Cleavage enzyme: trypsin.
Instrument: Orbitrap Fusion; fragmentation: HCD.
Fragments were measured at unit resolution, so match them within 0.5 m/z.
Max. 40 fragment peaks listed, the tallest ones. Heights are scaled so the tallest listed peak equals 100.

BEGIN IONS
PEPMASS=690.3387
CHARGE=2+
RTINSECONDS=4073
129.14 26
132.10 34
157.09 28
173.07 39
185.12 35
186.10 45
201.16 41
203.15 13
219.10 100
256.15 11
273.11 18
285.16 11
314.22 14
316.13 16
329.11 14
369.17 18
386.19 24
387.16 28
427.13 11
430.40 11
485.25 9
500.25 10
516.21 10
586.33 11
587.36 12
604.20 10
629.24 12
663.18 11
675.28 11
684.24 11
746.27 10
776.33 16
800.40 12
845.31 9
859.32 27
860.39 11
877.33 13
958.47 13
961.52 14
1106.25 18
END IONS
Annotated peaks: y1 = 132.10; a2 = 157.09; b2 = 185.12; y2-H2O = 201.16; y2 = 219.10; b3 = 314.22; y3-H2O = 329.11; y4-H2O = 386.19; y4-NH3 = 387.16; y5-H2O = 485.25; b5 = 500.25; y6-H2O = 586.33; y6-NH3 = 587.36; y6 = 604.20; b6 = 629.24; b7 = 776.33; b8-H2O = 859.32; b8-H2O M+1 = 860.39; b8 = 877.33; b9-H2O = 958.47
Peptide matches:
1. LAEGEEFTVGQSI: 0.99
Modifications: none; Backbone bonds with an ion: 8 of 12; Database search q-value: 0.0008; Observed mass: 1378.663 Da; Cleavage: one end was not made by the enzyme